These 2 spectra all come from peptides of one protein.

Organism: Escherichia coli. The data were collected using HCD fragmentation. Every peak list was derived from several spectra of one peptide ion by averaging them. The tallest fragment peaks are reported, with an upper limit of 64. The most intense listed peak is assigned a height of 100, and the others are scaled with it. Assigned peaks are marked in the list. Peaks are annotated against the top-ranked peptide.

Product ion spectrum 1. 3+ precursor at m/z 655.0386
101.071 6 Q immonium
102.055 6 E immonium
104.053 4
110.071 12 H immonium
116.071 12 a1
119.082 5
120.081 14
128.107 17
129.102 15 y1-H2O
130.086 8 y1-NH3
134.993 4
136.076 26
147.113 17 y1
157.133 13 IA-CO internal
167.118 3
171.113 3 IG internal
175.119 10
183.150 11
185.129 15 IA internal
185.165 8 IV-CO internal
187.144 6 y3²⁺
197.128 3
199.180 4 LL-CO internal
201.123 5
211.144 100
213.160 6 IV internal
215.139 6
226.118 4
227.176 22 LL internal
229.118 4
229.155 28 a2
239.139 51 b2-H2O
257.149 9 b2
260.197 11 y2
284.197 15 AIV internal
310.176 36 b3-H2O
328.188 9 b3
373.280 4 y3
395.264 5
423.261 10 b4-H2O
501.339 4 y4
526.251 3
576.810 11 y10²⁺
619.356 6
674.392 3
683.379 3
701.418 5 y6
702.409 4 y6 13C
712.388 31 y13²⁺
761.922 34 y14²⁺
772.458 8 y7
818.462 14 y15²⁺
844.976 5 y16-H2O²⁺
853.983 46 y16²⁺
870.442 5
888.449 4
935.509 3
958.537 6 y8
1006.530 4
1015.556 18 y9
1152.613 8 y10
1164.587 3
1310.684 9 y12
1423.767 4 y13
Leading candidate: (+42.01)-TIAIVIGTHGWAAEQLLK [very strong, 99%]

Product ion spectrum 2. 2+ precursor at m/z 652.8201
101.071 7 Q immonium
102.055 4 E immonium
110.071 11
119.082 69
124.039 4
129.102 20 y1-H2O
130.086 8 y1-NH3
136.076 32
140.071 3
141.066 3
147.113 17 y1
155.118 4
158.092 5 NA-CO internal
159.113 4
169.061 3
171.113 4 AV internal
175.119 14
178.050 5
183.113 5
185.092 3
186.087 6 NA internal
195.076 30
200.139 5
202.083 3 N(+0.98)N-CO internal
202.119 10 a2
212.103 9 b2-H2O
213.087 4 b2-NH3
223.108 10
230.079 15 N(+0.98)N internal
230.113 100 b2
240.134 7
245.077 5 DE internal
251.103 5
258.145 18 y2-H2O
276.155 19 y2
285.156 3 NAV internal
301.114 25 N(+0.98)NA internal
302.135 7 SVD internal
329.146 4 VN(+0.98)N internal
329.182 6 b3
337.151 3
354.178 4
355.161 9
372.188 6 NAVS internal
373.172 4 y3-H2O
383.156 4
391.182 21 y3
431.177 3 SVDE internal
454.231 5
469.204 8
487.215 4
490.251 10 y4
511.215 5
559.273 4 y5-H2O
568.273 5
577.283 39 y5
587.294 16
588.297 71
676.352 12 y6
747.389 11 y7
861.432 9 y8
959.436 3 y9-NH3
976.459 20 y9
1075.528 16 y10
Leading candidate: TQVN(+0.98)NAVSVDEK [strong, 95%]

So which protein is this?
PTS system mannose-specific EIIAB component (manX, P69797).

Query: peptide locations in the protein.
TIAIVIGTHGWAAEQLLK (2-19), TQVNNAVSVDEK (275-286).

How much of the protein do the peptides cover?
30 of 323 residues; coverage 9%.